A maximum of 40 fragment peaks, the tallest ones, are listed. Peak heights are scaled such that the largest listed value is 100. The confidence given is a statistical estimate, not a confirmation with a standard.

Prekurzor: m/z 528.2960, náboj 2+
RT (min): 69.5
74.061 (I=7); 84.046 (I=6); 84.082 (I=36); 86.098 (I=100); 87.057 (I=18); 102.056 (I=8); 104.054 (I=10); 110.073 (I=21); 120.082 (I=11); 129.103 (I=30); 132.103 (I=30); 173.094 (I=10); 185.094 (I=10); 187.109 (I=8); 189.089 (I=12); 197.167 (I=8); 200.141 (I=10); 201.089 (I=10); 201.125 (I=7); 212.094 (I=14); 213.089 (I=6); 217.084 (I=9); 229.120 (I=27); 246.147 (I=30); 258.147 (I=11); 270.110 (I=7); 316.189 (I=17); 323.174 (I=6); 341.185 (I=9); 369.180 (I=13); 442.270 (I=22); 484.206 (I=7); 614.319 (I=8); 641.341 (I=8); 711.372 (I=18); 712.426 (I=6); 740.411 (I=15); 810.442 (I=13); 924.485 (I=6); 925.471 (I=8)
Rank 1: KEALPDGVNI - 99%
Source protein: DNA polymerase epsilon subunit 3 (POLE3, Q9NRF9)
Taxon: Homo sapiens
Residues whose order the peaks leave open: K1-E2, A3-L4, P5-G7
Annotated peaks: 84.046 = imm E-H2O; 84.082 = imm K-NH3; 86.098 = imm L/I; 87.057 = imm N; 102.056 = imm E; 132.103 = y1; 173.094 = internal-EA-CO; 185.094 = internal-PD-CO; 201.089 = internal-EA; 213.089 = internal-PD; 229.120 = y2-NH3; 246.147 = y2; 258.147 = b2; 270.110 = internal-PDG; 369.180 = internal-PDGV; 442.270 = b4; 614.319 = y6; 711.372 = b7; 810.442 = b8; 924.485 = b9

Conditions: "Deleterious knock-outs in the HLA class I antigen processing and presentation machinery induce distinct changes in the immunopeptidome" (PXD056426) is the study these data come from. Origin (species): Homo sapiens. Conditions of this sample: strain: HAP1; material: cultured cells; extract: HLA class I immunopeptides (W6/32 immunoprecipitation). No protease step here; the peptides were measured undigested. Instrument: Q Exactive HF, HCD.